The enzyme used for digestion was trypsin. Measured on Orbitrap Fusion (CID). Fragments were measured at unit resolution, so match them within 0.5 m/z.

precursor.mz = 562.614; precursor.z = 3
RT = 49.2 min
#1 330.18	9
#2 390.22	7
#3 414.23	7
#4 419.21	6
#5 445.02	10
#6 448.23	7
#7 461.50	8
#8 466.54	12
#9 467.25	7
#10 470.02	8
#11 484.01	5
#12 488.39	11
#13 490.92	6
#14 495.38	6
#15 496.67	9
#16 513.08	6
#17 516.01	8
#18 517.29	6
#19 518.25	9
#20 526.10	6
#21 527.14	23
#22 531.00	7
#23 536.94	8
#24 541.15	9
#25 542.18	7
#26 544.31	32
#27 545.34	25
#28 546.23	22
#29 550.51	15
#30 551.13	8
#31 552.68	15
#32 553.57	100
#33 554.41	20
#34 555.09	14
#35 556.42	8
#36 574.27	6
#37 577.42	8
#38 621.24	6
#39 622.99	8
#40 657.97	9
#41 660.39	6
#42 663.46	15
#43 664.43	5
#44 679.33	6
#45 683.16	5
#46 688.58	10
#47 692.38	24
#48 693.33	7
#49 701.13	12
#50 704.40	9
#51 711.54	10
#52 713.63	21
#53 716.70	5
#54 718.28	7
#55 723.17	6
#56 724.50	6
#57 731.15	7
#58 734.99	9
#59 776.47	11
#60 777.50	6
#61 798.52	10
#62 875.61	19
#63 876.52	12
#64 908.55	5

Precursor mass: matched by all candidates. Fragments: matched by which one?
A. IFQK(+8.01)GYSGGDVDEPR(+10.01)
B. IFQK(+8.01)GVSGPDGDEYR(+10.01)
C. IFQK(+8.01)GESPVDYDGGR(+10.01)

Best fit: C
Matching b and y ions: 5 for A, 3 for B and 12 for C.

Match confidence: secure
Labelled peaks:
m/z 414.23: y4
m/z 577.42: y5
m/z 692.38: y6
m/z 445.02: y8^2
m/z 488.39: y9^2
m/z 552.68: y10^2
m/z 713.63: y13^2
m/z 711.54: b6
m/z 798.52: b7
m/z 723.17: b13^2
m/z 693.33: y6+i